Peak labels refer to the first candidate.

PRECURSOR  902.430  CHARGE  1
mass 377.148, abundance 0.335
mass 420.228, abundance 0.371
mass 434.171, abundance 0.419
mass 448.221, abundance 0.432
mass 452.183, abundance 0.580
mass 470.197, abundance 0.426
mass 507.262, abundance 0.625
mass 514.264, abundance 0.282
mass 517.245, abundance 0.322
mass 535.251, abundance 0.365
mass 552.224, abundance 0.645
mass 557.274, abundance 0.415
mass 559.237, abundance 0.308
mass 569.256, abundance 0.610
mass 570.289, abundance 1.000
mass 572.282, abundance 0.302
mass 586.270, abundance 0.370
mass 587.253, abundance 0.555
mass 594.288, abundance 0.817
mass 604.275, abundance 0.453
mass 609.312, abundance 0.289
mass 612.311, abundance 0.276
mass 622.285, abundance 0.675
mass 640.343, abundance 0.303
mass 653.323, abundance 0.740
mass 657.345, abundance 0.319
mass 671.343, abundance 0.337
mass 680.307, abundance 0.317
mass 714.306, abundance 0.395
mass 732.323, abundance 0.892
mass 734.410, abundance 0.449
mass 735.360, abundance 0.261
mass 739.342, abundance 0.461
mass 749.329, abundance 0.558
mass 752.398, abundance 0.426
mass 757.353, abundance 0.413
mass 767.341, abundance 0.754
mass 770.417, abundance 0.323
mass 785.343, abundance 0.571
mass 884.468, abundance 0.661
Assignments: y6 569.256, y7 732.323, b5 448.221, b6 535.251, b7 622.285, b8 785.343, y7-H2O 714.306, b6-H2O 517.245, b7-H2O 604.275, b8-H2O 767.341, a5 420.228, a6 507.262, a7 594.288, a8 757.353
Proposed sequence: GLYGGSSYV
Estimated confidence: confident
Modifications: none
Calculated mass: 901.4181 Da
Protein: Protein transport protein Sec24D (SEC24D, O94855)
Position in protein: 1009-1017
Observed mass: 901.423 Da

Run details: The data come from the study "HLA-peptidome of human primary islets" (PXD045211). Sample source (organism): Homo sapiens. The sample: material: pancreatic islets; clinical group: non-diabetic donor; treatment: none (untreated); extract: HLA class I-bound peptides (W6/32 immunoprecipitation). Digestion: none; peptides measured without protease treatment. Acquisition instrument: timsTOF SCP.